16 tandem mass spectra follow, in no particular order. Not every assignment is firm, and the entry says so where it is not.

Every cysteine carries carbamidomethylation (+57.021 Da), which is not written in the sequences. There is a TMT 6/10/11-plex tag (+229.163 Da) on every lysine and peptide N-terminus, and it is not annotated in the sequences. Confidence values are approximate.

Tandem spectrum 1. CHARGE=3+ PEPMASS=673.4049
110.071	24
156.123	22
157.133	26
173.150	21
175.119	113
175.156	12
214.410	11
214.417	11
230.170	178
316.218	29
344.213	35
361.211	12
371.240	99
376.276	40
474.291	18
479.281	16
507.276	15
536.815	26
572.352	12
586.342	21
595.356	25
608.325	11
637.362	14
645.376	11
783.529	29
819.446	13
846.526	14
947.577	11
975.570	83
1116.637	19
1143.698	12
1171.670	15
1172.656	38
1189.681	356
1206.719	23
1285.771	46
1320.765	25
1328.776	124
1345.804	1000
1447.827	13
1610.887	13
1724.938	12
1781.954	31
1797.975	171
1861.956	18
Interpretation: no reliable match

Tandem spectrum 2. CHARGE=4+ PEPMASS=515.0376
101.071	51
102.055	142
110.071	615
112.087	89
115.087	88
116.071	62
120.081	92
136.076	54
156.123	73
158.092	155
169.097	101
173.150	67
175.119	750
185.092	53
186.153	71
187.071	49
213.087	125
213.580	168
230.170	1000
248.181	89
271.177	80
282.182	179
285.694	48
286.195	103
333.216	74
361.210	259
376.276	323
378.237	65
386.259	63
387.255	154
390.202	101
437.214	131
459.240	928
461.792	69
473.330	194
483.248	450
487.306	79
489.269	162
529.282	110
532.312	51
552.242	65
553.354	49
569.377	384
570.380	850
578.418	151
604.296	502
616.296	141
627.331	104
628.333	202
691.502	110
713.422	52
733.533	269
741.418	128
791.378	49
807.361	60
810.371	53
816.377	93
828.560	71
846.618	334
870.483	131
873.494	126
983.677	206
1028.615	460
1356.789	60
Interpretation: CPWEKCPAPPK
Match probability: 45%
Competing matches: none
Interpreted peaks:
102.06: Imm-E
230.17: tag ion
285.69: y_3^2
376.28: y_1
390.20: b_1
473.33: y_2
553.35: y_3-NH3
570.38: y_3

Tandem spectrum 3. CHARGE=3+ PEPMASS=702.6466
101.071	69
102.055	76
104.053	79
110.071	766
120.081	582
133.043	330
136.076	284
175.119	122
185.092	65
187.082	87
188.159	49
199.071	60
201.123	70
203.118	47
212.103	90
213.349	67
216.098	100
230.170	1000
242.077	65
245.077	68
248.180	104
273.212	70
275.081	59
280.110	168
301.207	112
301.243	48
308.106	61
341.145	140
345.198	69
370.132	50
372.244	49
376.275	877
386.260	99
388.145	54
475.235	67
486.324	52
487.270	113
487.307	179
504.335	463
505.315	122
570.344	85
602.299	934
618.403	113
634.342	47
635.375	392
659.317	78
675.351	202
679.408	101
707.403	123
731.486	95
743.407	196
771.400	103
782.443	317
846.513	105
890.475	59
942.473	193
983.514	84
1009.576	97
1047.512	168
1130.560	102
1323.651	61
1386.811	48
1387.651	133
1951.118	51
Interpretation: no peptide assigned

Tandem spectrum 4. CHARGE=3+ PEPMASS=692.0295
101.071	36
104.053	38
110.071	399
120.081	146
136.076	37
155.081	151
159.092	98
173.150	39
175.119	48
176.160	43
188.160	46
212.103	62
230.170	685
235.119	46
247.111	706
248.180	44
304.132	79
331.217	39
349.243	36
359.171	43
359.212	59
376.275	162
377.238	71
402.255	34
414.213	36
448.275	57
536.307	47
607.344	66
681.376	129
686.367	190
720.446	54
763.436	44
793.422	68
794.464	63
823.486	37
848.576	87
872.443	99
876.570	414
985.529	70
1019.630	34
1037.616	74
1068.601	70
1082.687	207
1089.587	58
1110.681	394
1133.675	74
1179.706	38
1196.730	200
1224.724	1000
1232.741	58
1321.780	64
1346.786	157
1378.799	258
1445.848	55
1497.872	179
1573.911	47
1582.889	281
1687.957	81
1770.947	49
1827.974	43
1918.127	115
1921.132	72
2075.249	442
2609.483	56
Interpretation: not identified

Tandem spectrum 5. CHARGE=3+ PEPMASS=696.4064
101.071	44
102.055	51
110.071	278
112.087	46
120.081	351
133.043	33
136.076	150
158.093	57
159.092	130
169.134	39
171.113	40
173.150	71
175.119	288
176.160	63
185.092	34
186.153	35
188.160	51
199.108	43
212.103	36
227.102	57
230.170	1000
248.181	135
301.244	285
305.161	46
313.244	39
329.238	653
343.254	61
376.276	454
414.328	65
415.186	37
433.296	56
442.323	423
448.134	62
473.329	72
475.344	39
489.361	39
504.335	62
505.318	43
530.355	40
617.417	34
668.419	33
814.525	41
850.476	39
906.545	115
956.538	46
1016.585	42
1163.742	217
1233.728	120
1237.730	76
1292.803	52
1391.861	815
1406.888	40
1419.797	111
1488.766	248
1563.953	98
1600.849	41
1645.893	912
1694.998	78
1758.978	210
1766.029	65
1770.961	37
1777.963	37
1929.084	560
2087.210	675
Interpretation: not identified

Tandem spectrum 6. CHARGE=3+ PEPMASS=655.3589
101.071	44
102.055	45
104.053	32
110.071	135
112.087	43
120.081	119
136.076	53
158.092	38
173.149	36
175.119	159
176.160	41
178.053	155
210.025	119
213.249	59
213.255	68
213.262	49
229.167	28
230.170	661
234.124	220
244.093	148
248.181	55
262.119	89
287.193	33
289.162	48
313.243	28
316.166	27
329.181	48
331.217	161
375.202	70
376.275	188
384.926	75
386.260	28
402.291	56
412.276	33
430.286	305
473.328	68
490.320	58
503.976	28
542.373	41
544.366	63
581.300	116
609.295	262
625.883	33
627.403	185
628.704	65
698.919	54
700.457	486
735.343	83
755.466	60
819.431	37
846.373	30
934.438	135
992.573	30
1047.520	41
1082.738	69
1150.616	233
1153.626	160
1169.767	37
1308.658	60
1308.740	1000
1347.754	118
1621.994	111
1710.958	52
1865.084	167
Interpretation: no peptide assigned

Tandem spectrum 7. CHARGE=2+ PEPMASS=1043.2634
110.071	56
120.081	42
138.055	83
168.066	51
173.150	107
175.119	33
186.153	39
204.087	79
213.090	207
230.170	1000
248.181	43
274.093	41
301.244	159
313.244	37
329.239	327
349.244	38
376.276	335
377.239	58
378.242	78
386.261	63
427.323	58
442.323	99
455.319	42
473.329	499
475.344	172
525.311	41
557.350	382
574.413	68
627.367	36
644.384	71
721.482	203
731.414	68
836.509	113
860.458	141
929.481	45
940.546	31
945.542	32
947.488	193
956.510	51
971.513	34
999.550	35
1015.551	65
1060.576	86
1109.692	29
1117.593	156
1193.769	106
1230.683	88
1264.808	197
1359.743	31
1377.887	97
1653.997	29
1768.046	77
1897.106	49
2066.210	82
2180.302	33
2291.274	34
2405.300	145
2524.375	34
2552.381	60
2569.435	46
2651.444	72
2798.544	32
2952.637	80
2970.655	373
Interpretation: unidentified

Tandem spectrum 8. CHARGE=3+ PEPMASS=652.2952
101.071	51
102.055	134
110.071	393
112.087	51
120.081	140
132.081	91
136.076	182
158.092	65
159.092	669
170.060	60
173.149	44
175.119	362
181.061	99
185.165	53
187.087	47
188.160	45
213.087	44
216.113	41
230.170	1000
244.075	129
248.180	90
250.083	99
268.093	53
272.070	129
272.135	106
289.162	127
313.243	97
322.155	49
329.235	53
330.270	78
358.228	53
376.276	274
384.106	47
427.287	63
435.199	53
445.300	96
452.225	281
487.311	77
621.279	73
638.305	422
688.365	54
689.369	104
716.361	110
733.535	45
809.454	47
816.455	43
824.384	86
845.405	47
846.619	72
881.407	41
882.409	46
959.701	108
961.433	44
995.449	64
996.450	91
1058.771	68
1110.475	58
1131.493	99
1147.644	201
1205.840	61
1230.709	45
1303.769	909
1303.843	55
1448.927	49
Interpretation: no peptide assigned

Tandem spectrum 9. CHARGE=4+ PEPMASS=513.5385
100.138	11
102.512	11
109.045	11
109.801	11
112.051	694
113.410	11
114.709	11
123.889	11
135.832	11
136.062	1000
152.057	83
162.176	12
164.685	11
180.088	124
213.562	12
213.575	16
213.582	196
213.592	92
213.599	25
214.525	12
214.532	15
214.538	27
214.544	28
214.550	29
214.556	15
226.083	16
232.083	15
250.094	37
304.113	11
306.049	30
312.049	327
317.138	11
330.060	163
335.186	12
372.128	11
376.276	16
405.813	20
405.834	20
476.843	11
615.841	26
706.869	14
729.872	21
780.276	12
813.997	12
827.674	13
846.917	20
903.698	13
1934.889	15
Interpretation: unidentified

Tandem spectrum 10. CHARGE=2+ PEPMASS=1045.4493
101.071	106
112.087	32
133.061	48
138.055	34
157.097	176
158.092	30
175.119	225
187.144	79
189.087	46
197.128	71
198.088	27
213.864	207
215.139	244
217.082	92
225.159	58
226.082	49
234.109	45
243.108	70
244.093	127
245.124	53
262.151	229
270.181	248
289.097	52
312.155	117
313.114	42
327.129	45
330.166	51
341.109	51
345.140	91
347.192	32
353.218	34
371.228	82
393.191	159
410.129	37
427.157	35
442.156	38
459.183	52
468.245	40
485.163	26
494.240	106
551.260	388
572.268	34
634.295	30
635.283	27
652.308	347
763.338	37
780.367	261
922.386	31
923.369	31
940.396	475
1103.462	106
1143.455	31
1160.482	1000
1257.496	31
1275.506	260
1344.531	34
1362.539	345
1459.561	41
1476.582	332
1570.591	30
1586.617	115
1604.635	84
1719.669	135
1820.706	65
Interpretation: not identified

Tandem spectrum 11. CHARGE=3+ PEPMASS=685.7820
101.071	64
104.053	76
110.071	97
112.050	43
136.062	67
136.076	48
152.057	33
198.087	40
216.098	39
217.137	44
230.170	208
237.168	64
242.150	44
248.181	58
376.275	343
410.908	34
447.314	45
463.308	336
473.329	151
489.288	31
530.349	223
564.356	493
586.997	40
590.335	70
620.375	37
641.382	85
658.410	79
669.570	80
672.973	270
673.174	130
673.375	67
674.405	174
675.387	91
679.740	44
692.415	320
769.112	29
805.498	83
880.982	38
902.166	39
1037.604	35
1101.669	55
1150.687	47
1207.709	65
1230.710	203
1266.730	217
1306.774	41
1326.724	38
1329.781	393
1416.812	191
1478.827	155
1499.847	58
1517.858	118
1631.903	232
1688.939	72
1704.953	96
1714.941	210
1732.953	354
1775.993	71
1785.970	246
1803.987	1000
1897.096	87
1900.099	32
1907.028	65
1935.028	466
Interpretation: not identified

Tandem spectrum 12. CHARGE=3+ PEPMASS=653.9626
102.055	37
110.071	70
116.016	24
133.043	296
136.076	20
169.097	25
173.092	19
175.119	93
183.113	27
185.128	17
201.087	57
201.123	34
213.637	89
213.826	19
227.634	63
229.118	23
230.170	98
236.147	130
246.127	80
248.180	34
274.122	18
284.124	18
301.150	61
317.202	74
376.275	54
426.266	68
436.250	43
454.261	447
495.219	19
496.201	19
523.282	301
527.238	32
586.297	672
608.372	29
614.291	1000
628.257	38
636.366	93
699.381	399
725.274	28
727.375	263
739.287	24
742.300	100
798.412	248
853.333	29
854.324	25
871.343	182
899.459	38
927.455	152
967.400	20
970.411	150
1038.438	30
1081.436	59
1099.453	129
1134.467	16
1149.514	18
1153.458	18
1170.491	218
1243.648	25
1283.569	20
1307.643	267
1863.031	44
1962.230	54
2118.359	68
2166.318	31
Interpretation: not identified

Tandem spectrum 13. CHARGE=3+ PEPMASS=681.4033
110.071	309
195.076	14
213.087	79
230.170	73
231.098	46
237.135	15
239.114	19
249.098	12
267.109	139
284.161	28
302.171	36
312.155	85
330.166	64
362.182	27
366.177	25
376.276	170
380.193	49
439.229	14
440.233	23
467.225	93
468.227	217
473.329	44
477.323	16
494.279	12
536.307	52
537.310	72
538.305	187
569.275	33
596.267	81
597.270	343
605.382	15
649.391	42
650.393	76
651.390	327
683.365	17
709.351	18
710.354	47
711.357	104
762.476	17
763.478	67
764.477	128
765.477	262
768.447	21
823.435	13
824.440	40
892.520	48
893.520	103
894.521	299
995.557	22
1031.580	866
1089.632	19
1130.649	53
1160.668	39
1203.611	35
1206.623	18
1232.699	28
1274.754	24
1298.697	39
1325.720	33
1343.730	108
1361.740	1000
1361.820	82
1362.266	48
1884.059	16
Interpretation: no confident match

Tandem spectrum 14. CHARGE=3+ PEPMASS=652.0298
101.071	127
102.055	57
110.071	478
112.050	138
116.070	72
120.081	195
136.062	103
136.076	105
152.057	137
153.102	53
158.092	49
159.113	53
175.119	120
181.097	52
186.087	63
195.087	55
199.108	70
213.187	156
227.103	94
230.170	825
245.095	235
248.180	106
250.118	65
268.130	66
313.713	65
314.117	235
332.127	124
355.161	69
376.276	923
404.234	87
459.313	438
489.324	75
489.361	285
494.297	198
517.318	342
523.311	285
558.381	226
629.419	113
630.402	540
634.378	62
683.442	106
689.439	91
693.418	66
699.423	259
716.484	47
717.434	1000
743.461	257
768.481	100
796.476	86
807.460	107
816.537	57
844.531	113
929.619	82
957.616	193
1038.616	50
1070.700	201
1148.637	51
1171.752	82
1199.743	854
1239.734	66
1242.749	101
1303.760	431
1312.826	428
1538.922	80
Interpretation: no reliable match

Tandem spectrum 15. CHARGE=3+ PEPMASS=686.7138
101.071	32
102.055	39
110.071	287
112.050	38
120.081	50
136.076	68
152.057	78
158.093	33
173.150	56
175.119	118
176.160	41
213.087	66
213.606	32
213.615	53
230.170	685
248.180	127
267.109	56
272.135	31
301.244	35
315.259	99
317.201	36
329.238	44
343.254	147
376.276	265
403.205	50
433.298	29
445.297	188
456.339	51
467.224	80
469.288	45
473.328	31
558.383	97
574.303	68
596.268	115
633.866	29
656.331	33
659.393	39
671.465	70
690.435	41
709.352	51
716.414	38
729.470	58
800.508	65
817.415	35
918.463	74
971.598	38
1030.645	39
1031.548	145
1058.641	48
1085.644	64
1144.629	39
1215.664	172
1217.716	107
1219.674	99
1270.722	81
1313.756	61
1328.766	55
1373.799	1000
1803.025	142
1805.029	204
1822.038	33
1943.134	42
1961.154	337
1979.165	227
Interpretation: not identified

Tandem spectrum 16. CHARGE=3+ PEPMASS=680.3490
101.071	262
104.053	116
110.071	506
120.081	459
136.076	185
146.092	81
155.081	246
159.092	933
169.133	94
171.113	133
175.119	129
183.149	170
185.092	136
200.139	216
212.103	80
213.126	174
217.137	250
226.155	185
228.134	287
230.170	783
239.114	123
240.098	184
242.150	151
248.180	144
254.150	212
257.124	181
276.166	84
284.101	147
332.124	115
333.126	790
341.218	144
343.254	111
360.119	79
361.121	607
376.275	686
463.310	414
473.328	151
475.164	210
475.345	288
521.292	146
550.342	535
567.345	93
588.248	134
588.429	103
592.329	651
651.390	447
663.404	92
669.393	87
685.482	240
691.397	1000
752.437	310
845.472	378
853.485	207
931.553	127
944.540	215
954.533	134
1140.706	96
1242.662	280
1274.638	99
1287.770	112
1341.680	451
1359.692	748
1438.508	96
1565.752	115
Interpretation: not identified

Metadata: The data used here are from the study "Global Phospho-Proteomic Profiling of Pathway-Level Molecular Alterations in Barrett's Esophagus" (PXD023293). The sample is from Homo sapiens. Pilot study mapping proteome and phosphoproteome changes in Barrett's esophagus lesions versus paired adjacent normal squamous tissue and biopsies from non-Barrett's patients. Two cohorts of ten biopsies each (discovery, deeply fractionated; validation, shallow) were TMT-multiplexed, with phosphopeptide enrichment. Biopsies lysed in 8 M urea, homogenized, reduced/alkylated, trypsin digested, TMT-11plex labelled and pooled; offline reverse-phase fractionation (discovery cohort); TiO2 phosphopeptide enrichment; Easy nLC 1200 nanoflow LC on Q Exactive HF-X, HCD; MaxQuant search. Proteolysis: trypsin. Spectra were acquired on Q Exactive HF-X. Note that fragments of known charge are reported as if singly charged.